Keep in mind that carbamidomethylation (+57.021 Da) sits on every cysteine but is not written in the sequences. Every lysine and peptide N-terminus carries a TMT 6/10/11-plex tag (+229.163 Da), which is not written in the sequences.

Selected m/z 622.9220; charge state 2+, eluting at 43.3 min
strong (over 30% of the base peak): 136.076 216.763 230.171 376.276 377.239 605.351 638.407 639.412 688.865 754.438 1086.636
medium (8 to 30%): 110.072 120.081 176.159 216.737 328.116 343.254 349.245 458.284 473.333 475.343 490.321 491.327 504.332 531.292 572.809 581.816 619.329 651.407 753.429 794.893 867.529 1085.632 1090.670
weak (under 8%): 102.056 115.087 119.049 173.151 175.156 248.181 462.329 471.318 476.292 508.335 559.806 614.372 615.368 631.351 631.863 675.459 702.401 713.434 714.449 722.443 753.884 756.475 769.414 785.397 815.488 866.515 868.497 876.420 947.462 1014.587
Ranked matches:
* GLAVSVLK, probability 85%
Modified residues: only the fixed ones
Molecular formula: C52[13C]8H107N11[15N]2O14
Cleavages seen: 4 of 7
Neutral mass: 1243.829 Da
Residues the ladder does not order: G1-A3, S5-V6
Fragment ions: 230.171 [intact tag], 639.412 [b5-H2O], 376.276 [y1], 675.459 [y4], 756.475 [b6], 471.318 [b3]

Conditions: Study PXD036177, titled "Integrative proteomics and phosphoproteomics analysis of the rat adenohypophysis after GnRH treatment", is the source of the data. Taxonomy: Rattus norvegicus. Experimental condition: material: adenohypophysis; multiplexed conditions: negative control and GnRH (gonadorelin) treated. Proteolytic enzyme: trypsin. The fragmentation method was HCD, and the measurements were made on Q Exactive HF.